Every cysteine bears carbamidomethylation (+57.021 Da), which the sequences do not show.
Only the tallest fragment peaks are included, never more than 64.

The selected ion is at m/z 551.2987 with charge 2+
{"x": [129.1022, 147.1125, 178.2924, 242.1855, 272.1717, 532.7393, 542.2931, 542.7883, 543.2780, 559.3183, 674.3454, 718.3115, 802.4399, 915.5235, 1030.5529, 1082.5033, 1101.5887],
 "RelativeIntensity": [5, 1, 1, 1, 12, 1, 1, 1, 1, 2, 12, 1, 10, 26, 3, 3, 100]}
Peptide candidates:
1. ADLKDVQNAK: confident, 99%
Elemental formula: C46H80N14O17
Monoisotopic mass: 1100.5826 Da
Precursor mass error: +0.2 ppm
Backbone bonds with an ion: 6 of 9
Precursor neutral mass: 1100.583 Da
Annotated peaks: 147.1125 (y1); 559.3183 (y5); 674.3454 (y6); 802.4399 (y7); 915.5235 (y8); 1030.5529 (y9); 543.2780 (b5); 129.1022 (y1-H2O); 542.2931 (p-H2O++); 542.7883 (p-NH3++); 1101.5887 (p)

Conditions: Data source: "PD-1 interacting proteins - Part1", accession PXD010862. The biological source of the sample is Mus musculus. Sample details: material: CD4+ effector T cells; extract: Strep-Tactin affinity purification of PD-1 complexes. Protein cleavage by trypsin. What were the spectra measured on? Orbitrap Fusion Lumos. Where isotope peaks gave a fragment's charge, it was converted to its singly charged m/z.